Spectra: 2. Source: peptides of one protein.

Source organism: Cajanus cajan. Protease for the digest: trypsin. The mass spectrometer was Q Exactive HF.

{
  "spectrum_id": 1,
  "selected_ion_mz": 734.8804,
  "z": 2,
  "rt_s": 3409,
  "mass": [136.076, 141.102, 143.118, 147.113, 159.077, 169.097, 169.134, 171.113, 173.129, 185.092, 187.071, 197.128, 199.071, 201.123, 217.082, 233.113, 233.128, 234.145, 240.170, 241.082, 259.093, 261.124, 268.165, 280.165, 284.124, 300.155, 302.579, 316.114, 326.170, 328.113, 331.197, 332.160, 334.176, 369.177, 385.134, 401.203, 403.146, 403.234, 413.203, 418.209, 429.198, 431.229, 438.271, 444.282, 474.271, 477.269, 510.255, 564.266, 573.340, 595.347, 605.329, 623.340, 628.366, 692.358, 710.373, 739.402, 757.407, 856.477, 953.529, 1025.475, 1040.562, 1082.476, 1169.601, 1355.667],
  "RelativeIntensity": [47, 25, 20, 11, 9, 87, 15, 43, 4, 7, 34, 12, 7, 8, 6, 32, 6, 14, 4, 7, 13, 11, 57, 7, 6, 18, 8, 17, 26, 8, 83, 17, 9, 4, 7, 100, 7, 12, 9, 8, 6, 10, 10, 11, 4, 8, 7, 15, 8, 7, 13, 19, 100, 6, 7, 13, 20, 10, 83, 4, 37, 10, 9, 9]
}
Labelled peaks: 147.113 [y1 +K], 234.145 [y2 +S], 331.197 [y3 +P], 444.282 [y4 +L], 628.366 [y6 +PS], 757.407 [y7 +E], 856.477 [y8 +V], 953.529 [y9 +P], 477.269 [y9²⁺], 1040.562 [y10 +S], 1169.601 [y11 +E], 1355.667 [y13 +GE], 171.113 [b2 +LG], 300.155 [b3 +E], 429.198 [b4 +E], 1025.475 [b10], 739.402 [y7-H2O], 143.118 [a2], 401.203 [a4], 316.114 [internal-GEE], 326.170 [internal-PVE], 403.146 [internal-GEES], 413.203 [internal-ESPV], 510.255 [internal-PVEPS], 623.340 [internal-PVEPSL]
Putative peptide: LGEESPVEPSLPSK (99%)

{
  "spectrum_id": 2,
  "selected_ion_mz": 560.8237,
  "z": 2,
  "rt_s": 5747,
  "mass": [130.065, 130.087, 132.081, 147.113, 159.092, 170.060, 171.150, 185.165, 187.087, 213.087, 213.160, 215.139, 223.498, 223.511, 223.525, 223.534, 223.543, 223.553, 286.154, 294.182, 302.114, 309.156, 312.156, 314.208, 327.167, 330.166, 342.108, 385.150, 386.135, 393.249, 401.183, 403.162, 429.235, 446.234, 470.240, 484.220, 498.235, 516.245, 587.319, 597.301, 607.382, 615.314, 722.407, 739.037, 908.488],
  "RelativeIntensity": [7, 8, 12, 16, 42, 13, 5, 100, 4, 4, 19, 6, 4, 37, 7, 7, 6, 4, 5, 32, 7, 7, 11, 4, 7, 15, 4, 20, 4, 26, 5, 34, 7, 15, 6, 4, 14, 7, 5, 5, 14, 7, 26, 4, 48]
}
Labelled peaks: 147.113 [y1 +K], 294.182 [y2 +F], 393.249 [y3 +V], 607.382 [y5 +TI], 722.407 [y6 +D], 908.488 [y7 +W], 213.160 [b2 +LV], 615.314 [b5 +WDT], 130.087 [y1-NH3], 446.234 [y7-NH3²⁺], 597.301 [b5-H2O], 185.165 [a2], 587.319 [a5], 215.139 [internal-TI], 286.154 [internal-VW], 302.114 [internal-WD], 312.156 [internal-DTI-H2O], 314.208 [internal-TIV], 330.166 [internal-DTI], 385.150 [internal-WDT-H2O], 401.183 [internal-VWD], 403.162 [internal-WDT], 429.235 [internal-DTIV], 516.245 [internal-WDTI], 159.092 [immonium W]
Putative peptide: LVWDTIVFK (99%)

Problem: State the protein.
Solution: Long-chain-fatty-acid--CoA ligase 3 (KK1_026471, A0A151SA95).

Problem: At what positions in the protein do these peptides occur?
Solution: LGEESPVEPSLPSK (265-278), LVWDTIVFK (433-441).

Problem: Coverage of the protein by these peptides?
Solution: A total of 23 of 725 residues (3%).